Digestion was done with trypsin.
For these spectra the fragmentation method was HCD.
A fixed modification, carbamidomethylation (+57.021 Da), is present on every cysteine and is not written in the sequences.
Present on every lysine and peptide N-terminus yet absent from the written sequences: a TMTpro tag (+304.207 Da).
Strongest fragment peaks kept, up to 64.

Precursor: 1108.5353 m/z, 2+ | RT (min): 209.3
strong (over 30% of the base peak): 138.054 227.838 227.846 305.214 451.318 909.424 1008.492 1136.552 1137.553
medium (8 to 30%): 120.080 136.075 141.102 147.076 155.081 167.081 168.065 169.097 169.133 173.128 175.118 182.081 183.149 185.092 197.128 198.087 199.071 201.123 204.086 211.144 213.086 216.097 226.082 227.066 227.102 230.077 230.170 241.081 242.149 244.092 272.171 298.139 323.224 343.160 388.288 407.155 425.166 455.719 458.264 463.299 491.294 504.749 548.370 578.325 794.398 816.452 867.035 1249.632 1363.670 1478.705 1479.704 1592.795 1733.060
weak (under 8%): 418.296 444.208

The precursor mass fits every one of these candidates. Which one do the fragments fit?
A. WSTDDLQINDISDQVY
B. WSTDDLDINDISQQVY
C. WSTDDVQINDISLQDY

Answer: C
Number of matched b and y ions: 5 for A, 8 for B and 11 for C.

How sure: 0.99
Peak assignments:
| m/z | ion |
|---|---|
| 136.075 | Y immonium |
| 182.081 | y1+ |
| 305.214 | tag ion |
| 343.160 | internal-DVQ |
| 407.155 | y3-H2O+ |
| 425.166 | y3+ |
| 444.208 | internal-SLQD |
| 463.299 | a1+ |
| 491.294 | b1+ |
| 578.325 | b2+ |
| 794.398 | b4+ |
| 909.424 | b5+ |
| 1008.492 | b6+ |
| 1136.552 | b7+ |
| 1137.553 | b7+ M+1 |
| 1249.632 | b8+ |
| 1363.670 | b9+ |
| 1478.705 | b10+ |
| 1479.704 | b10+ M+1 |